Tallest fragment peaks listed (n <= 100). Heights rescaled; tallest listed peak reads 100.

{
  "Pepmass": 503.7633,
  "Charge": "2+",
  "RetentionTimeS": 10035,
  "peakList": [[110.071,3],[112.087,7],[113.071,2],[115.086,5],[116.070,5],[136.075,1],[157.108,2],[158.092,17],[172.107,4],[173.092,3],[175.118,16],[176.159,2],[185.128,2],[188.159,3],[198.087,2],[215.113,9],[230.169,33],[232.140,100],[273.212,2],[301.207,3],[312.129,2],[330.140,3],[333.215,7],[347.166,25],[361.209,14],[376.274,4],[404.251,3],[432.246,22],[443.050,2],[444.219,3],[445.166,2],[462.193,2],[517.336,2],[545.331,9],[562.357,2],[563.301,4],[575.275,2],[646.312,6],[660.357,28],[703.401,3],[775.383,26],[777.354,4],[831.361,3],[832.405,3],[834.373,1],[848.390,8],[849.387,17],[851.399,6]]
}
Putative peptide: (+229.16)-MALDDGR
Conf.: 99%
Formula: C38[13C]4H72N11[15N]O14S
Theoretical neutral mass: 1005.5116 Da
Mass error: +0.4 ppm
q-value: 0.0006
Residues the ladder does not order: none
Ions assigned: 112.09 (R-NH3 immonium), 157.11 (y1-H2O+), 158.09 (y1-NH3+), 175.12 (y1+), 185.13 (int AL), 215.11 (y2-NH3+), 230.17 (intact tag), 232.14 (y2+), 330.14 (y3-NH3+), 333.22 (a1+), 347.17 (y3+), 361.21 (b1+), 404.25 (a2+), 432.25 (b2+), 445.17 (y4-NH3+), 462.19 (y4+), 517.34 (a3+), 545.33 (b3+), 575.28 (y5+), 646.31 (y6+), 660.36 (b4+), 775.38 (b5+), 832.41 (b6+)

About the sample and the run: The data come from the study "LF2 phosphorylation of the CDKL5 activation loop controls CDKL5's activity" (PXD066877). Source organism: Chlamydomonas reinhardtii. Conditions of this sample: method: TMT 6-plex, Q Exactive Plus. The protein sample was treated with trypsin for digestion. Which fragmentation method? HCD.